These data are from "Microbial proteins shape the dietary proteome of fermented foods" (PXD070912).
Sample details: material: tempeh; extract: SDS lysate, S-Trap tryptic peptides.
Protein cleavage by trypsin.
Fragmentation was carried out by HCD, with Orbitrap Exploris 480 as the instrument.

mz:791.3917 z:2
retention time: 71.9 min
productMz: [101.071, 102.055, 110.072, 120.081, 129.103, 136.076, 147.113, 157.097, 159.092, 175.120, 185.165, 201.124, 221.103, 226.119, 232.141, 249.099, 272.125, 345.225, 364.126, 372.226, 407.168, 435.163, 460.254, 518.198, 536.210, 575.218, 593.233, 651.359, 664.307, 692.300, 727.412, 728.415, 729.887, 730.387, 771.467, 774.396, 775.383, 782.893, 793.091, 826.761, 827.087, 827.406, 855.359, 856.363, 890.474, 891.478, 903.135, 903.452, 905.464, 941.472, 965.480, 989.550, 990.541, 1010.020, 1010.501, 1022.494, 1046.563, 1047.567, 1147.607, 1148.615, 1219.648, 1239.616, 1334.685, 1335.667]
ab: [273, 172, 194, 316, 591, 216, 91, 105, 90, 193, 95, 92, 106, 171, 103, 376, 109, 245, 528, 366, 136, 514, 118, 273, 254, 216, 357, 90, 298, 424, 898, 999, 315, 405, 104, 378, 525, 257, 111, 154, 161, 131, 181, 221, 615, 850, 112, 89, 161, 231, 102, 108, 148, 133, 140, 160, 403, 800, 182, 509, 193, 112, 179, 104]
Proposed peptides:
- (pyro)-QHDATGVYPGIDIGR - very high
Modified residues: cyclisation to pyroglutamate on the N-terminus
Matched intensity: 42%
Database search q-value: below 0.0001
Order not fixed by the main ion series: Q1-H2, P9-I11
Interpreted peaks: 175.120: y1, 232.141: y2, 345.225: y3, 460.254: y4, 727.412: y7, 890.474: y8, 989.550: y9, 1046.563: y10, 1147.607: y11, 249.099: b2, 364.126: b3, 435.163: b4, 536.210: b5, 593.233: b6, 692.300: b7, 855.359: b8, 518.198: b5-H2O, 575.218: b6-H2O, 221.103: a2, 407.168: a4, 664.307: a7, 101.071: imm. Q, 110.072: imm. H, 136.076: imm. Y